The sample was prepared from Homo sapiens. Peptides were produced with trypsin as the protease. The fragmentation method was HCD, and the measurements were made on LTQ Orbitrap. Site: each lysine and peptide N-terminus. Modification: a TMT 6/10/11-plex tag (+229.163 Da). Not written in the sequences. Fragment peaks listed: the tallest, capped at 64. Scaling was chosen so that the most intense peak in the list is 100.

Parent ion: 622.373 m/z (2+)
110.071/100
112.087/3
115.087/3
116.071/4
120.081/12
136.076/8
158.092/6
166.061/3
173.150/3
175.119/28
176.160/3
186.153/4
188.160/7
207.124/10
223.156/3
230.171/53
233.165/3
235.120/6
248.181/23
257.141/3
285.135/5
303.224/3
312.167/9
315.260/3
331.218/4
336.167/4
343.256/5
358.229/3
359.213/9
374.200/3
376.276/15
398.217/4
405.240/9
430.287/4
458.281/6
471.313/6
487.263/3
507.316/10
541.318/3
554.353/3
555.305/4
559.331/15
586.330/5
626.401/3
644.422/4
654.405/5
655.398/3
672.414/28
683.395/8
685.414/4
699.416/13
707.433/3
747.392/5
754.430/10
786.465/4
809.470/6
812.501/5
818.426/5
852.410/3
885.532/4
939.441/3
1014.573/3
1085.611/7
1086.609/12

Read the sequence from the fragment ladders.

The neutral mass of the precursor (m/z 622.373, 2+) is 1242.731 Da.

y ladder, starting at 19.018 for water plus a proton, read from the C-terminus:
y1 175.119: +156.101 = R
y? 685.414: +510.295 = a gap (residues unknown)
y? 786.465: +101.051 = T
y? 885.532: +99.067 = V
Interval from the last y ion to the full peptide (MH+): 358.21 = E with the terminal +229.16

b series, read from the N-terminus, starting from a proton (1.007):
b1 359.213: +358.206 = E with the terminal +229.16
b2 458.281: +99.068 = V
b3 559.331: +101.050 = T
b4 672.414: +113.083 = L/I
b5 809.470: +137.056 = H
Gap between the last b ion and the whole peptide (MH+, less water): 416.26 = a gap (residues unknown)

Joining the ladders at b 809.470 and y 175.119: 260.16 = possibly F + L/I

Combined: EVTLH[260.16]R. These steps give only the mass of each gap. Each L may be isoleucine.

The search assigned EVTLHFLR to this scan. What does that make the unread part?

The gap of 260.16 is FL, calculated 260.152.
The peptide's calculated mass is 1242.729 Da.

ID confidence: 99%
Assigned peaks: 110.07 -> Imm-H; 112.09 -> Imm-R-NH3; 120.08 -> Imm-F; 158.09 -> y1-NH3; 175.12 -> y1; 230.17 -> whole tag; 257.14 -> int. HF-CO; 285.14 -> int. HF; 331.22 -> a1; 359.21 -> b1; 398.22 -> int. LHF; 405.24 -> b5++; 430.29 -> a2; 458.28 -> b2; 541.32 -> b3-H2O; 555.31 -> y4-NH3; 559.33 -> b3; 644.42 -> a4; 654.41 -> b4-H2O; 672.41 -> b4; 685.41 -> y5; 786.47 -> y6; 809.47 -> b5; 885.53 -> y7
Probable co-eluting peptide: LQM(+15.99)EAPHIIVGTPGR (3+, m/z 622.01): 471.31 -> b2; 487.26 -> y5; 586.33 -> y6; 699.42 -> y7; 747.39 -> b4; 812.50 -> y8; 818.43 -> b5